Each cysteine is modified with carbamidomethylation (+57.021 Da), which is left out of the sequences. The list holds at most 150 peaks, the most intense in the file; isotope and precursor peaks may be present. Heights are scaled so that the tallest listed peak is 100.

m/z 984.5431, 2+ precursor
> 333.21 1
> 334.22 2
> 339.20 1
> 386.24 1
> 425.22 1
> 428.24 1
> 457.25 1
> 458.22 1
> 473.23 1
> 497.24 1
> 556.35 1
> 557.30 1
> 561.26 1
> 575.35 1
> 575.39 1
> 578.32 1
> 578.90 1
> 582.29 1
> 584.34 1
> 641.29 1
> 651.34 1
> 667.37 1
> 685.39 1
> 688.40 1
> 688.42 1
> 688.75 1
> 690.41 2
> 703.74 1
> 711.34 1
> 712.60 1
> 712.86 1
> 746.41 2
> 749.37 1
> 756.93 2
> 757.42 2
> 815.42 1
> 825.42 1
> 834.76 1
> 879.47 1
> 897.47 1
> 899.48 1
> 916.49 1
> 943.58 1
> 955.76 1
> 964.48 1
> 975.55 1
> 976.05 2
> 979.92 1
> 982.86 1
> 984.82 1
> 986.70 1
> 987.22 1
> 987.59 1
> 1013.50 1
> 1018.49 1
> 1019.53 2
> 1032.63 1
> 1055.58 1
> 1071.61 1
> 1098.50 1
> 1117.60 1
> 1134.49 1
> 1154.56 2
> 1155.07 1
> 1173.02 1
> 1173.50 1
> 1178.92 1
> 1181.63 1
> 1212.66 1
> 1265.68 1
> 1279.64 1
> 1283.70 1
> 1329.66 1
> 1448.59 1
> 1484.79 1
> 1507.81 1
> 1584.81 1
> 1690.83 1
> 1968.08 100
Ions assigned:
- 333.21: y3
- 688.40: y7
- 1071.61: y11
- 1283.70: y13
- 756.93: y15++
- 557.30: b6
- 685.39: b7
- 897.47: b9
- 1181.63: b12
- 1507.81: b15
- 386.24: y4-H2O
- 556.35: y6-H2O
- 1265.68: y13-H2O
- 667.37: b7-H2O
- 879.47: b9-H2O
- 975.55: precursor-H2O++
- 1968.08: precursor
- 757.42: y15++ iso1
- 976.05: precursor-H2O++ iso1
Assignment: LVAGDTKPDQGVVNIGASVK
Probability: 90%
Mods: none
Precursor error: +1.5 ppm
Matched intensity: 70%
Bond coverage: 8 of 19
Organism: Caulobacter vibrioides
Observed mass: 1967.072 Da
Order not shown by the fragments: L1-D5, P8-D9, Q10-V12, N14-I15, G16-A17, S18-K20

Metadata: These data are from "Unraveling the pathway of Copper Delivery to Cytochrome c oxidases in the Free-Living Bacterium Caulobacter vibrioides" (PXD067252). Species of origin: Caulobacter vibrioides NA1000. Experimental condition: strain: NA1000; material: whole cells. The peptides come from proteins digested with trypsin. What were the spectra measured on? timsTOF Pro.